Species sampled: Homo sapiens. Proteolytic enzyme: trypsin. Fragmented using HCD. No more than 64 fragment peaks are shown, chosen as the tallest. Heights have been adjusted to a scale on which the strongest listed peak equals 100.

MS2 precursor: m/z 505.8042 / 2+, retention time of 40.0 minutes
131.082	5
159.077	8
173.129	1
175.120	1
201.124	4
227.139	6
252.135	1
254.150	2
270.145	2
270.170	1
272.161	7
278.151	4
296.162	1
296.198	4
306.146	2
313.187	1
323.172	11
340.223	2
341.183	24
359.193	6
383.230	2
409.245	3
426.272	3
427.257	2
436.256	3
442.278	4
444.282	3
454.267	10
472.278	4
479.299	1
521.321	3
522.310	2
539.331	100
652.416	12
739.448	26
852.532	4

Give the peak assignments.
  539.331 y5
  739.448 y7
  341.183 b4-H2O
  652.416 y6
  454.267 b5-H2O
  159.077 b2
  272.161 b3
  359.193 b4
  131.082 a2
  852.532 y8
  442.278 y4
  201.124 internal LS
  472.278 b5
  444.282 a5
  522.310 y5-NH3
  254.150 b3-H2O
  173.129 internal LS-CO
  175.120 y1
  252.135 internal PPG
  270.170 y5++

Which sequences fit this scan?
SALSLPPGLR, probability 99%

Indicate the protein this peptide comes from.
Histone-lysine N-methyltransferase PRDM7 (PRDM7, Q9NQW5), residues 238 to 247; the same sequence is also encoded elsewhere (other genes: 1).

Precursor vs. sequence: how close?
We calculate m/z 505.8033, so the error is +1.8 ppm.

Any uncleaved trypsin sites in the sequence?
None present.